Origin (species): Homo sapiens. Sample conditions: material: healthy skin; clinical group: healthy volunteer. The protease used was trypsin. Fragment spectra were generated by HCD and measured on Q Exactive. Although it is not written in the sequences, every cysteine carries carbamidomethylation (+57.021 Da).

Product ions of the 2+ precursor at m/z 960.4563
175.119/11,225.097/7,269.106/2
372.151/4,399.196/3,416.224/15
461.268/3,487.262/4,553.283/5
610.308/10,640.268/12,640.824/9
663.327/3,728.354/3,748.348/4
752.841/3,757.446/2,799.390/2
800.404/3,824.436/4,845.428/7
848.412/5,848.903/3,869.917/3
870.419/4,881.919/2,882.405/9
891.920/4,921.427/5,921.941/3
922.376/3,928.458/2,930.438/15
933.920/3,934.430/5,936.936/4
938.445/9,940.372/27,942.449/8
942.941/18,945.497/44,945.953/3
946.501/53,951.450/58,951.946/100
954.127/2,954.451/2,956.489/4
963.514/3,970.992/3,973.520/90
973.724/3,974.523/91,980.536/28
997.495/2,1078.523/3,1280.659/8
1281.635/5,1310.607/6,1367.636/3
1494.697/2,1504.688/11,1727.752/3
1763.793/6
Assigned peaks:
175.119 → y1 +R
416.224 → y4 +PGS
553.283 → y5 +H
610.308 → y6 +G
980.536 → y9 +TIR
1280.659 → y12 +GQD
640.824 → y12(2+)
848.412 → y16(2+)
891.920 → y17(2+) +S
225.097 → b2 +HS
640.268 → b6
940.372 → b9 +GQD
1310.607 → b12 +TIR
1367.636 → b13 +G
1504.688 → b14 +H
752.841 → b14(2+)
399.196 → y4-17
963.514 → y9-17
1078.523 → y10-17
951.450 → precursor-18(2+)
951.946 → precursor-17(2+)
Plausible peptides:
1. HSASQEGQDTIRGHPGSR | fairly confident
Modifications: none
Molecular formula: C76H122N30O29
Precursor mass error: -0.7 ppm
Intensity explained: 42%
Bonds covered: 8 of 17
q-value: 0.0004
From protein: Filaggrin (FLG, P20930)
Protein positions: 3748-3765
Taxon: Homo sapiens
Measured neutral mass: 1918.898 Da
Order not fixed by the main ion series: A3-E6, G7-D9, T10-R12, P15-S17